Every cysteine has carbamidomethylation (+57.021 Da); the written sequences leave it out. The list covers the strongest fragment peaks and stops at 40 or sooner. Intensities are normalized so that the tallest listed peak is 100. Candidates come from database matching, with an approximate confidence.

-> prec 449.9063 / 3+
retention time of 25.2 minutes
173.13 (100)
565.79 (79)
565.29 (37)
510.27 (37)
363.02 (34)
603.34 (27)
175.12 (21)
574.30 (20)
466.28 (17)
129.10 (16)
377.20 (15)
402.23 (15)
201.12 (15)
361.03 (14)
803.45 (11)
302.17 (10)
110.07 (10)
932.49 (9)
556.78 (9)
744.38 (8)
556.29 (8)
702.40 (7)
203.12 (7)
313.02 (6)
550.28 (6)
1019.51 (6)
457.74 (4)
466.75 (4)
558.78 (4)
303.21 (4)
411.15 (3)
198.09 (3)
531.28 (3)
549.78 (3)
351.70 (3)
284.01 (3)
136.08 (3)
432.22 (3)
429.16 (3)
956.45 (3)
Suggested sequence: SLQSETVHYKR (confidence 99%)
Modifications: none; Molecular formula: C58H94N18O19; Calculated monoisotopic mass: 1346.6943 Da; Precursor error: +2.1 ppm; Explained intensity: 75%; Backbone bonds with an ion: 9 of 10; Residues whose order the peaks leave open: S1-L2
Assigned peaks:
173.13  a2
565.79  y9-NH3++
565.29  y9-H2O++
510.27  y8++
603.34  y4
175.12  y1
574.30  y9++
466.28  y3
402.23  y6++
201.12  b2
803.45  y6
302.17  y4++
110.07  imm. H
932.49  y7
702.40  y5
1019.51  y8
457.74  y7-H2O++
466.75  y7++
303.21  y2
351.70  y5++
136.08  imm. Y

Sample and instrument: Species sampled: Homo sapiens. MS/MS fragmentation: HCD.